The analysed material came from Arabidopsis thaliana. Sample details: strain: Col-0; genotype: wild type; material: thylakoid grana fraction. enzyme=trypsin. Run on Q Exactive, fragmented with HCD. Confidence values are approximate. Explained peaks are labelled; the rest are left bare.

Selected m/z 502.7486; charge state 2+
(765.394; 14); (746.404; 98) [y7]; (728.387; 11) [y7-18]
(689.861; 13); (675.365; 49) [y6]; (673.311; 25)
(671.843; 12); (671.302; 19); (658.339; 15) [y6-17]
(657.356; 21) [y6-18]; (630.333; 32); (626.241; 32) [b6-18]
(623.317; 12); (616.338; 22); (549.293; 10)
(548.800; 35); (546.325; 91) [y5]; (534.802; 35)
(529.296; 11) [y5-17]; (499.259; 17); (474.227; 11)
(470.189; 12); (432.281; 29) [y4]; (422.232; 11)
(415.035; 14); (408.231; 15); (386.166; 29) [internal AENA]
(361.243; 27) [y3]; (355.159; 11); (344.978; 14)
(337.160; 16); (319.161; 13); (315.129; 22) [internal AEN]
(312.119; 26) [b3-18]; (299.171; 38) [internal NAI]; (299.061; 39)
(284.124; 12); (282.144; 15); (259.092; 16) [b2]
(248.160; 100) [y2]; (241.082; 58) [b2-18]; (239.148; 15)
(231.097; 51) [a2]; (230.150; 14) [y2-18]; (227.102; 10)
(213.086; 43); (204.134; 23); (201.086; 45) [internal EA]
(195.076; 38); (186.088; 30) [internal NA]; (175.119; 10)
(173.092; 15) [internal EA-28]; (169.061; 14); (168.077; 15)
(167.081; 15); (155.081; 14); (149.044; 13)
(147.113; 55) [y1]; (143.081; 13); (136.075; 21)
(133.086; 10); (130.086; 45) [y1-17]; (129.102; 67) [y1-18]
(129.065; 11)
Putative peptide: EEAENAITK
How sure: 0.99
Runners-up: none
Modifications: none | Calculated mass: 1003.4822 Da | Precursor mass error: +0.4 ppm | Matched intensity: 59% | Cleavages seen: 7 of 8